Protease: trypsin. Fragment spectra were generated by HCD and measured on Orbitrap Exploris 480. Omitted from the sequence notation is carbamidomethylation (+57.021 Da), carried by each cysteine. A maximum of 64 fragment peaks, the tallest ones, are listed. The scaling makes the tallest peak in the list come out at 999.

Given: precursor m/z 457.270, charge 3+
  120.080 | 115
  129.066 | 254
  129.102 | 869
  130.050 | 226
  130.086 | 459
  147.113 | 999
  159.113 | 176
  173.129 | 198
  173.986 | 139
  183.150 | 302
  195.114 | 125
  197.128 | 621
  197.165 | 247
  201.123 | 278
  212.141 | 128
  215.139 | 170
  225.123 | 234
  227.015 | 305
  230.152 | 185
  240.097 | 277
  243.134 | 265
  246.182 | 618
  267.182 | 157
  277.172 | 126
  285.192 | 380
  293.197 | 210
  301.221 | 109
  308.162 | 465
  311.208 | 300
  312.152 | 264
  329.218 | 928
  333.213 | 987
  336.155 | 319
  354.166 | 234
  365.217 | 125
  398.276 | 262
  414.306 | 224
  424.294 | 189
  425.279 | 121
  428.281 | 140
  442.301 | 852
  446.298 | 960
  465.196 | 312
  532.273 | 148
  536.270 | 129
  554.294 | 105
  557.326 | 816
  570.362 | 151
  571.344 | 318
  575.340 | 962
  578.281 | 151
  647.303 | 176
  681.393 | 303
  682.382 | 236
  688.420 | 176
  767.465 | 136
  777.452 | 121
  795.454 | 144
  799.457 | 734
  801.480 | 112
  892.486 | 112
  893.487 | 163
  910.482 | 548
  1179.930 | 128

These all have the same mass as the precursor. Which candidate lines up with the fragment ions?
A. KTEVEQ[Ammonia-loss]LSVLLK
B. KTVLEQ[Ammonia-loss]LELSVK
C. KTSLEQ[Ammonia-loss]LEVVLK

The peptide is KTVLEQ[Ammonia-loss]LELSVK (B). Match counts for b and y ions: 2 for A, 13 for B and 2 for C.

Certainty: 90%
Matched peaks:
- y1, 147.113
- y2, 246.182
- y3, 333.213
- y4, 446.298
- y5, 575.340
- y6, 688.420
- y7, 799.457
- b2, 230.152
- b3, 329.218
- b4, 442.301
- b5, 571.344
- b6, 682.382
- b7, 795.454
- y1-H2O, 129.102
- y1-NH3, 130.086
- y4-NH3²⁺, 215.139
- y5-H2O, 557.326
- y8-H2O, 910.482
- b2-H2O, 212.141
- b3-H2O, 311.208
- b4-H2O, 424.294
- b4-NH3, 425.279
- b5-H2O²⁺, 277.172
- b7-H2O, 777.452
- a3, 301.221
- a4, 414.306
- a7, 767.465
- int TV-CO, 173.129
- int Q[Ammonia-loss]L-CO, 197.128
- int TV, 201.123
- int Q[Ammonia-loss]L, 225.123
- int LE, 243.134
- int LEQ[Ammonia-loss]-H2O, 336.155
- int LEQ[Ammonia-loss], 354.166